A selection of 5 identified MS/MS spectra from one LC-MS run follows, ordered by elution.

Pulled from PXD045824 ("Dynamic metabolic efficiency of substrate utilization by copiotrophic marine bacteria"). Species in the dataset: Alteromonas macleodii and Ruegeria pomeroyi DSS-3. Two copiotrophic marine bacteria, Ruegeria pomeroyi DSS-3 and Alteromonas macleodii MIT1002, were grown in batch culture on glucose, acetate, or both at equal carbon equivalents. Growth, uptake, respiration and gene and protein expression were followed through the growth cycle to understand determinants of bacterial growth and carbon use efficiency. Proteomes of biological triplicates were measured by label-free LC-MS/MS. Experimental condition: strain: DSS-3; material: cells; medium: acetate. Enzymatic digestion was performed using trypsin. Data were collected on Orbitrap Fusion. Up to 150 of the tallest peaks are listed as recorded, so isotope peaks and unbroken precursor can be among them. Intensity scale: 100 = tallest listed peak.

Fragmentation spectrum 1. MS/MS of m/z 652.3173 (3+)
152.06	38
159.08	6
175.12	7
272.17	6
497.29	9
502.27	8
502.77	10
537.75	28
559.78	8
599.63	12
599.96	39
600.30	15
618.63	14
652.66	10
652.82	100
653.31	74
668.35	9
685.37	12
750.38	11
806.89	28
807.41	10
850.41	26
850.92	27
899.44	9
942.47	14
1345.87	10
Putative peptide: TGPSNYAHGKQETSPQPR, high, 99%
Mods: none | Backbone bonds with an ion: 10 of 17 | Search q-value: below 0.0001 | Observed mass: 1953.930 Da
Identified fragments: 806.89 [y14++], 850.92 [y15++ 13C], 850.41 [y15++], 618.63 [y17+++], 942.47 [y8], 685.37 [y6], 599.63 [y16+++], 497.29 [y4], 668.35 [y12++], 175.12 [y1], 272.17 [y2], 159.08 [b2]

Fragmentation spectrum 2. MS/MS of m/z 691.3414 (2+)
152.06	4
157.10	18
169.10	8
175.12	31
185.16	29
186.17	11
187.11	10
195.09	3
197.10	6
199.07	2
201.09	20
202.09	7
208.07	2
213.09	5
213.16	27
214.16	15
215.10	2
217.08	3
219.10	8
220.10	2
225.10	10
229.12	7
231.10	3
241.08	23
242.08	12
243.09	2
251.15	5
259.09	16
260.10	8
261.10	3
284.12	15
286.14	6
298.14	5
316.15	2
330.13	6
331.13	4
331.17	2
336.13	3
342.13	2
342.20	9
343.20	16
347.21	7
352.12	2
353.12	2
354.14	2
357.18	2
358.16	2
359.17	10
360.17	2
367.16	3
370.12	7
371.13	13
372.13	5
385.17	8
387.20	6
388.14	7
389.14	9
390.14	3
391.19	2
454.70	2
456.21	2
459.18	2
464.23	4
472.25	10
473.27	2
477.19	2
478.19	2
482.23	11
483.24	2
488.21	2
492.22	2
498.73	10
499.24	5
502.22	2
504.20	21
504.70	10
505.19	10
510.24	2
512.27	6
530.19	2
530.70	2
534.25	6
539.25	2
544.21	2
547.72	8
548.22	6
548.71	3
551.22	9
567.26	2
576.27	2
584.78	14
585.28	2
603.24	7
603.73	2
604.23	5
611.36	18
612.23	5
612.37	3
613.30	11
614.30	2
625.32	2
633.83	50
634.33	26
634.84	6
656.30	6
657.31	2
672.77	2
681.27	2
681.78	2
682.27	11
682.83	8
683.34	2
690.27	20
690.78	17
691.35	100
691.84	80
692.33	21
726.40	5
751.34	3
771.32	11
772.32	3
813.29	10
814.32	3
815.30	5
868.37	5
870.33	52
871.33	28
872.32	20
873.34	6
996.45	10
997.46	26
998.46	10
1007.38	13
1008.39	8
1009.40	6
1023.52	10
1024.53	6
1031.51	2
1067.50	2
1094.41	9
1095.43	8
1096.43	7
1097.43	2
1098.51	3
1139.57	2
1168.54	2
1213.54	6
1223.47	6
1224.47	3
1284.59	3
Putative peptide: DSRPAEDHVSIR, fairly high, 90%
Mods: none | Backbone bonds with an ion: 7 of 11 | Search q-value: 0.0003 | Observed mass: 1380.668 Da
Identified fragments: 691.35 [p++], 633.83 [y11++], 175.12 [y1], 634.33 [y11++ 13C], 611.36 [y5], 771.32 [b7], 359.17 [b3], 1023.52 [y9], 682.83 [p-NH3++], 1024.53 [y9 13C], 656.30 [b6], 512.27 [y9++], 726.40 [y6], 772.32 [b7 13C], 510.24 [b5-NH3], 625.32 [y11-NH3++], 342.13 [b3-NH3], 683.34 [p-NH3++ 13C], 456.21 [b4], 360.17 [b3 13C], 454.70 [b8++], 331.17 [a3]
Probably mixed in: GVESHGMMC(+57.02)SER (2+, m/z 690.28): 157.10 [b2], 286.14 [b3], 391.19 [y3], 551.22 [y4], 870.33 [y7], 1007.38 [y8]

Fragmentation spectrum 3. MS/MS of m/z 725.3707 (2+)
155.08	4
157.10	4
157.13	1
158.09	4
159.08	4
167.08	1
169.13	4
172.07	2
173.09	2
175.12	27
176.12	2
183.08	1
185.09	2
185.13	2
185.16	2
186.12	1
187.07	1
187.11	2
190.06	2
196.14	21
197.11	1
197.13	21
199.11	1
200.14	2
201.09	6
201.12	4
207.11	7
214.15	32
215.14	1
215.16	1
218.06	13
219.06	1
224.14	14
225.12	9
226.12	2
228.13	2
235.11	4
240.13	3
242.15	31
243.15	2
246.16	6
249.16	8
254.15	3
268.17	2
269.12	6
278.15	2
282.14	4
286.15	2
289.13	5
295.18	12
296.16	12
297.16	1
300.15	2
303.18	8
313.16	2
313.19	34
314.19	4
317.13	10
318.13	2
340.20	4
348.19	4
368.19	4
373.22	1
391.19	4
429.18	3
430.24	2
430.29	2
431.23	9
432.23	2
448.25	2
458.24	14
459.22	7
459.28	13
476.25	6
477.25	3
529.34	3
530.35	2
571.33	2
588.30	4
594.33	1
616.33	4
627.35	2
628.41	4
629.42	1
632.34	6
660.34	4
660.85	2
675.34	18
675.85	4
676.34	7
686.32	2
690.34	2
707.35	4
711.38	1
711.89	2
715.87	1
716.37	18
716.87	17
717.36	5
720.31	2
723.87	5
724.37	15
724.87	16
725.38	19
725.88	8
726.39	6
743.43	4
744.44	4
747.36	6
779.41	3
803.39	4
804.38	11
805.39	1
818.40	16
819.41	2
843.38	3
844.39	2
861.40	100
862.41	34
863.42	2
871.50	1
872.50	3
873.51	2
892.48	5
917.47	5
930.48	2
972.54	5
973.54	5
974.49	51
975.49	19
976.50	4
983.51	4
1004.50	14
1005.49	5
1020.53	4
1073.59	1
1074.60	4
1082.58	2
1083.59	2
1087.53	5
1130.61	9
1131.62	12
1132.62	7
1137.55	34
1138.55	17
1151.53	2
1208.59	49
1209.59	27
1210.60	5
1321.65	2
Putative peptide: QLAYIGESEGVGAR, high, 99%
Mods: none | Backbone bonds with an ion: 10 of 13 | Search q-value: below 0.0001 | Observed mass: 1448.727 Da
Identified fragments: 861.40 [y9], 974.49 [y10], 1208.59 [y12], 1137.55 [y11], 862.41 [y9 13C], 313.19 [b3], 214.15 [a2], 242.15 [b2], 175.12 [y1], 1209.59 [y12 13C], 975.49 [y10 13C], 716.37 [p-H2O++], 675.34 [y7], 1138.55 [y11 13C], 716.87 [p-H2O++ 13C], 458.24 [b4-H2O], 224.14 [b2-H2O], 296.16 [b3-NH3], 295.18 [b3-H2O], 804.38 [y8], 225.12 [b2-NH3], 303.18 [y3], 459.22 [b4-NH3], 207.11 [internal AY-CO], 676.34 [y7 13C], 476.25 [b4], 246.16 [y2], 717.36 [p-H2O++ 13C2], 1210.60 [y12 13C2], 588.30 [y6], 235.11 [internal AY], 158.09 [y1-NH3], 157.10 [internal GV], 348.19 [internal LAY], 314.19 [b3 13C], 159.08 [internal GE-CO], 282.14 [internal IGE-H2O], 976.50 [y10 13C2], 477.25 [b4 13C], 286.15 [y3-NH3], 185.13 [internal LA], 571.33 [b5-H2O], 300.15 [internal IGE], 228.13 [internal VGA], 243.15 [b2 13C], 448.25 [a4], 176.12 [y1 13C], 297.16 [b3-NH3 13C], 805.39 [y8 13C], 215.16 [a2 13C], 157.13 [internal LA-CO], 187.07 [internal GE]
Probably mixed in: C(+57.02)GVGTTQDVVAIAR (2+, m/z 723.87): 218.06 [b2], 317.13 [b3], 529.34 [y5], 628.41 [y6], 743.43 [y7], 871.50 [y8], 972.54 [y9], 1130.61 [y11]

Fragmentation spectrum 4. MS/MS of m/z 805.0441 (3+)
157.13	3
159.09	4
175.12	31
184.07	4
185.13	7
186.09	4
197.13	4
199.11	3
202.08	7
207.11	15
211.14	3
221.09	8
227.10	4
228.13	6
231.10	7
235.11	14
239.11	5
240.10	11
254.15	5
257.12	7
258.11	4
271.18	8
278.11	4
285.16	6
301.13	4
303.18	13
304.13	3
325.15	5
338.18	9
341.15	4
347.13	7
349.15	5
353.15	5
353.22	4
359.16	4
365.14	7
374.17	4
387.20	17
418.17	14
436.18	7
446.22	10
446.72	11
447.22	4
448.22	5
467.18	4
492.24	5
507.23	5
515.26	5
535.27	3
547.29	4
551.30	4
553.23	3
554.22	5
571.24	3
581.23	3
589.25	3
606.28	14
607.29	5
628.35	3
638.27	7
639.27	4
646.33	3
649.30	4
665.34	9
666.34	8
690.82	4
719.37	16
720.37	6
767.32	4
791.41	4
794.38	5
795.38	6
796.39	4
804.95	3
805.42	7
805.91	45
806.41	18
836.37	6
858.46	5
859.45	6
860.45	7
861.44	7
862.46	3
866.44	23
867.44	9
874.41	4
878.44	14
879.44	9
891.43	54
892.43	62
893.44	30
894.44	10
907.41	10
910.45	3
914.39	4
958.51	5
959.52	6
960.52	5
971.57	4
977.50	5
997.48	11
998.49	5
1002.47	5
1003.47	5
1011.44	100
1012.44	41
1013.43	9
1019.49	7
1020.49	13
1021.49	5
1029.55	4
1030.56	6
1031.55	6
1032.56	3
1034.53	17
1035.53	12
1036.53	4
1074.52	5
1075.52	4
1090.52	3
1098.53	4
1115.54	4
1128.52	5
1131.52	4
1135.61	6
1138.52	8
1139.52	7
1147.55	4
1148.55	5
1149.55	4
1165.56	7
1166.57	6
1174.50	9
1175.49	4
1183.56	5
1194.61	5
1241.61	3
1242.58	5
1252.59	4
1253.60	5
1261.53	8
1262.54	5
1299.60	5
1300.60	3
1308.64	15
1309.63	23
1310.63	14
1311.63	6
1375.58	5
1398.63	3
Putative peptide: LPVSQHAMSYGGSTMFLNTTDR, fairly high, 90%
Mods: none | Backbone bonds with an ion: 10 of 21 | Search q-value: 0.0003 | Observed mass: 2412.110 Da
Identified fragments: 175.12 [y1], 866.44 [y7], 719.37 [y6], 606.28 [y5], 997.48 [y8], 867.44 [y7 13C], 720.37 [y6 13C], 607.29 [y5 13C], 998.49 [y8 13C], 492.24 [y4], 1299.60 [y12], 1242.58 [y11], 1098.53 [y9], 374.17 [y3-NH3], 649.30 [b13-H2O++], 1300.60 [y12 13C], 589.25 [y5-NH3], 1398.63 [b14-H2O], 211.14 [b2]

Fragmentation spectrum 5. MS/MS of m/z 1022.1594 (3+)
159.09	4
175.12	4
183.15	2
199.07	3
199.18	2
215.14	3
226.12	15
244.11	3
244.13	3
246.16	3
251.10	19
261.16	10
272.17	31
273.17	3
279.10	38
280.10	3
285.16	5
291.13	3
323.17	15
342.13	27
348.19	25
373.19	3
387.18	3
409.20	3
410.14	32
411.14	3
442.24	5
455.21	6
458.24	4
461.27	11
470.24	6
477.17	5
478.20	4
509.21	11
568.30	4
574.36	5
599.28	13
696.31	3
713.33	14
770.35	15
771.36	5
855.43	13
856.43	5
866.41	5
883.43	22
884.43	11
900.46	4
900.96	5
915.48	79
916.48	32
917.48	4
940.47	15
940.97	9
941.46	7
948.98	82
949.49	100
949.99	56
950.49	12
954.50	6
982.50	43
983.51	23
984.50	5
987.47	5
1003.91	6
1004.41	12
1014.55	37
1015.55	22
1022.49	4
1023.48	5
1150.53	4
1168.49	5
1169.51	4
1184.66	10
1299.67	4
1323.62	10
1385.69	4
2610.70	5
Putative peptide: DYMVSSEWGLPPQFENGIVPEDLLSNK, fairly high, 90%
Mods: none | Backbone bonds with an ion: 12 of 26 | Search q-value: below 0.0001 | Observed mass: 3063.456 Da
Identified fragments: 949.49 [y17++ 13C], 948.98 [y17++], 915.48 [y8], 949.99 [y17++ 13C2], 279.10 [b2], 1014.55 [y9], 410.14 [b3], 916.48 [y8 13C], 342.13 [internal PED], 348.19 [y3], 1015.55 [y9 13C], 251.10 [a2], 323.17 [internal PPQ], 940.47 [y17-NH3++], 226.12 [internal PQ], 713.33 [internal PPQFEN], 599.28 [internal PPQFE], 950.49 [y17++ 13C3], 509.21 [b4], 461.27 [y4], 261.16 [y2], 1184.66 [y11], 940.97 [y17-NH3++ 13C], 455.21 [internal PEDL], 470.24 [internal PPQF], 574.36 [y5], 900.96 [y16++ 13C], 1168.49 [b10], 285.16 [internal NGI], 568.30 [internal PEDLL], 900.46 [y16++], 458.24 [y8++], 159.09 [immonium W], 244.13 [y2-NH3], 280.10 [b2 13C], 373.19 [internal PQF], 244.11 [internal WG]